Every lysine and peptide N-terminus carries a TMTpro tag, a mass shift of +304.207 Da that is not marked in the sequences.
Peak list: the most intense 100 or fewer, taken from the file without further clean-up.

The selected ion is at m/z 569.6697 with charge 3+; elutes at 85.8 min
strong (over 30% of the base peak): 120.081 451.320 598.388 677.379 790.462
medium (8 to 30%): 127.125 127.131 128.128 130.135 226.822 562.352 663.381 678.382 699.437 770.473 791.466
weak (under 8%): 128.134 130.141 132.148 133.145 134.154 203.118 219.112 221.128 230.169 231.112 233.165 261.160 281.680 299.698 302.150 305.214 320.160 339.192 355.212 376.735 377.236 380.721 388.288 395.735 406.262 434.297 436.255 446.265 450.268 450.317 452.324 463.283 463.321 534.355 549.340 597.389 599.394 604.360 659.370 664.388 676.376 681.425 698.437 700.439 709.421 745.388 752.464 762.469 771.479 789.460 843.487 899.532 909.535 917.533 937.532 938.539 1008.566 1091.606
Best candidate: TGVDLFATFK - very strong, 99%
Precursor error: -1.6 ppm
Intensity explained: 86%
Backbone bonds with an ion: 9 of 9
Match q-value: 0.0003
Protein match: Lipoprotein (Bd1842, Q6MM06)
Location: 105-114
Taxon: Bdellovibrio bacteriovorus
Annotated peaks:
- Imm-F, 120.081
- reporter, 127.125
- reporter, 127.131
- reporter, 128.128
- reporter, 128.134
- reporter, 130.135
- reporter, 130.141
- reporter, 132.148
- reporter, 133.145
- reporter, 134.154
- internal FA, 219.112
- internal LF-CO, 233.165
- internal LF, 261.160
- y2(2+), 299.698
- internal FAT-H2O, 302.150
- intact tag, 305.214
- internal FAT, 320.160
- y4-H2O(2+), 376.735
- y4-H2O(2+) isotope, 377.236
- b1, 406.262
- y1-NH3, 434.297
- y5-H2O(2+), 450.268
- y1, 451.320
- y1 isotope, 452.324
- b2, 463.283
- a3, 534.355
- b3, 562.352
- y2, 598.388
- y2 isotope, 599.394
- b4-H2O, 659.370
- b4, 677.379
- b4 isotope, 678.382
- y3-H2O, 681.425
- y3, 699.437
- y3 isotope, 700.439
- y4-H2O, 752.464
- a5, 762.469
- y4, 770.473
- y4 isotope, 771.479
- b5, 790.462
- b5 isotope, 791.466
- y5-H2O, 899.532
- a6, 909.535
- y5, 917.533
- b6, 937.532
- b6 isotope, 938.539
- b7, 1008.566
- b8-H2O, 1091.606

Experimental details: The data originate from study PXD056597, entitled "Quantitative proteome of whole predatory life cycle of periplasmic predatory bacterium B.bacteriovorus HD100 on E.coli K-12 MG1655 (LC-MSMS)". The sample is from Bdellovibrio bacteriovorus HD100. Proteins were digested with trypsin. Mass spectrometer: Orbitrap Fusion Lumos.